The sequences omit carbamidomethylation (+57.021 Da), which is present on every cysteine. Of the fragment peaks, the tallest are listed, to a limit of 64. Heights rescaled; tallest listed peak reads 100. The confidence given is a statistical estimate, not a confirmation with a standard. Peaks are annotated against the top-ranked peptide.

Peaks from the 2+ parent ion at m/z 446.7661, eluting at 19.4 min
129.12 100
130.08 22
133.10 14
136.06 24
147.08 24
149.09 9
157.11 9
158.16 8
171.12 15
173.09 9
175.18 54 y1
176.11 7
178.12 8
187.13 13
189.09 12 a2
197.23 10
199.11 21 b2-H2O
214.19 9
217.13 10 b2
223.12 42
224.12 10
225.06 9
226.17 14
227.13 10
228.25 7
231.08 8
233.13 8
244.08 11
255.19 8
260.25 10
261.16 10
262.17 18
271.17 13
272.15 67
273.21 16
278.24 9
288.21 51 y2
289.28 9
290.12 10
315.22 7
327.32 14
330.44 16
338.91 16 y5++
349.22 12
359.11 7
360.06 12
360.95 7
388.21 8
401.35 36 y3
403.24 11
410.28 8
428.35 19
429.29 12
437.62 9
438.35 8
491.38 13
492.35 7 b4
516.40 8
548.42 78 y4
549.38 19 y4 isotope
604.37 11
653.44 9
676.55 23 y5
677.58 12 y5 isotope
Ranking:
#1 TDKFILR	0.98
PTMs: none | Molecular formula: C41H69N11O11 | Theoretical neutral mass: 891.5178 Da | Mass error: -0.2 ppm | Bond coverage: 5 of 6 | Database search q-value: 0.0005 | Protein match: Large ribosomal subunit protein uL2 (rplB, P57588) | Measured neutral mass: 891.518 Da | Order not fixed by the main ion series: T1-D2

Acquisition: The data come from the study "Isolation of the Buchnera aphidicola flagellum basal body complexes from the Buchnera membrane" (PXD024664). Source species: Buchnera aphidicola str. APS (Acyrthosiphon pisum). Tests a procedure to isolate flagellum basal body complexes from the membrane of the aphid endosymbiont Buchnera aphidicola. Samples were taken at five successive purification steps (lysate, pH 10, first spin, third spin, final pellet) and analysed by proteomics to follow the enrichment of flagellum-related proteins. Sample conditions: strain: APS (symbiont of Acyrthosiphon pisum); material: Buchnera cells isolated from pea aphids; host: Acyrthosiphon pisum line LSR1, 4th instar. Protease: trypsin. The peptides were measured on Orbitrap Fusion. Fragment m/z values are accurate only to about 0.5.